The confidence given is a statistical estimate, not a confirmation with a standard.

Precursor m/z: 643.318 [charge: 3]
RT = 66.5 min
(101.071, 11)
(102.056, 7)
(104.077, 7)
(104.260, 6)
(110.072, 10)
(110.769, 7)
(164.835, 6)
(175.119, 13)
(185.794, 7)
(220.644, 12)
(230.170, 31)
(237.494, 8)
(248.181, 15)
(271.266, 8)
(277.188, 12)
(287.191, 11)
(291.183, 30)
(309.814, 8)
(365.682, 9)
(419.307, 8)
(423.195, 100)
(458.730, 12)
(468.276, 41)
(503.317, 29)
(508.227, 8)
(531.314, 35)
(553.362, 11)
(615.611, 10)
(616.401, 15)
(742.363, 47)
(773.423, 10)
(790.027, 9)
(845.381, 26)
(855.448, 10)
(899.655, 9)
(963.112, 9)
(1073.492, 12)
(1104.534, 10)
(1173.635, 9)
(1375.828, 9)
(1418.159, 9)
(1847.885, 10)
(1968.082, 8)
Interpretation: (+229.16)-THLC(+45.99)DVEIPGQGPMR
How sure: near certain
PTMs: a TMT 6/10/11-plex tag on the N-terminus and methylthio (MMTS) blocking on C4
Calculated monoisotopic mass: 1926.9317 Da
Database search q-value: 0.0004
Protein match: Deaminated glutathione amidase (NIT1, G1SHF3)
Residues: 162-176
Measured neutral mass: 1926.932 Da
Order not shown by the fragments: T1-H2, V6-E7, P9-M14
Peak labels:
101.07	Q immonium
102.06	E immonium
110.07	H immonium
175.12	y1+
230.17	cleaved tag
291.18	b3++
365.68	b4++
423.20	b5++
468.28	b2+
553.36	a3+
742.36	y7+
845.38	b5+
855.45	y8+
1073.49	b7+

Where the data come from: The sample was obtained from Oryctolagus cuniculus. Sample conditions: strain: New Zealand White; material: left ventricular myocardium; tmt channels: daunorubicin-treated and saline control, 3 animals each. Digestion of the proteins employed trypsin. Instrument = Q Exactive; fragmentation = HCD.